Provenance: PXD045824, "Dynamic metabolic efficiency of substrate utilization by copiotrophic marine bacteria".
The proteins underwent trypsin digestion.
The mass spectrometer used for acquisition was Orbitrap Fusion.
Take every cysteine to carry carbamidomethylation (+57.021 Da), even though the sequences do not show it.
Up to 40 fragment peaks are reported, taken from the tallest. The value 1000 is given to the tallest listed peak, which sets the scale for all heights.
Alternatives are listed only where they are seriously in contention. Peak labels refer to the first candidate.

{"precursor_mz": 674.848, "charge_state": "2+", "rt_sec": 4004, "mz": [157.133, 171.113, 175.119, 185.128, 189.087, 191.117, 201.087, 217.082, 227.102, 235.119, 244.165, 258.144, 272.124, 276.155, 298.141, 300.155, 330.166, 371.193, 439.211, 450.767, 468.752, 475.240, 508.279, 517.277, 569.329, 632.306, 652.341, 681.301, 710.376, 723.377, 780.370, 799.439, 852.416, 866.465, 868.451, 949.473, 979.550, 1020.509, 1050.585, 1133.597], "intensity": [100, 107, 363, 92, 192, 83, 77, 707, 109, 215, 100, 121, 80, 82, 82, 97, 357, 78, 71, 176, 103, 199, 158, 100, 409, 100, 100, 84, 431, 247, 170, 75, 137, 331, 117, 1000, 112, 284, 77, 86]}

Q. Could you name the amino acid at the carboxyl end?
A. Lysine (K).

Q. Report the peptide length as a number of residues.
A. Its length is 12 residues.

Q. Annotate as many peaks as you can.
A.
258.144,y2-H2O
276.155,y2
298.141,b3-H2O
439.211,b8++
468.752,y8++
517.277,y9++
569.329,y5
681.301,b6
780.370,b7
799.439,y7

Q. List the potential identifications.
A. SDLPHMVPPVEK
Confidence: 0.99